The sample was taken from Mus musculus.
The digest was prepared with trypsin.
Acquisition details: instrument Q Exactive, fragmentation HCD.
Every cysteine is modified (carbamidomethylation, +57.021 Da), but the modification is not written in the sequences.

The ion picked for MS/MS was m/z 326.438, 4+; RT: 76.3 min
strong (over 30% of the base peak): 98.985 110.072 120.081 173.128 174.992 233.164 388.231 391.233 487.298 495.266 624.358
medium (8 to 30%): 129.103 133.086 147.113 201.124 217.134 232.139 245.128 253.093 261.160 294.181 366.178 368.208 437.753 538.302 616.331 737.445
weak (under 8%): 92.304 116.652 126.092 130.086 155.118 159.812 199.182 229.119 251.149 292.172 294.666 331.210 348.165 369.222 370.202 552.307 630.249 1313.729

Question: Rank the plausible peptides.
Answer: SLLDHLHVGVGR
Estimated probability: 99%

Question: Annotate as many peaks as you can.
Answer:
m/z 232.139: y2
m/z 331.210: y3
m/z 388.231: y4
m/z 487.298: y5
m/z 624.358: y6
m/z 737.445: y7
m/z 369.222: y7^2
m/z 437.753: y8^2
m/z 292.172: y8^3
m/z 495.266: y9^2
m/z 368.208: y10^3
m/z 201.124: b2
m/z 173.128: a2
m/z 229.119: int LD
m/z 251.149: int HL
m/z 253.093: int DH
m/z 366.178: int LDH
m/z 110.072: Imm-H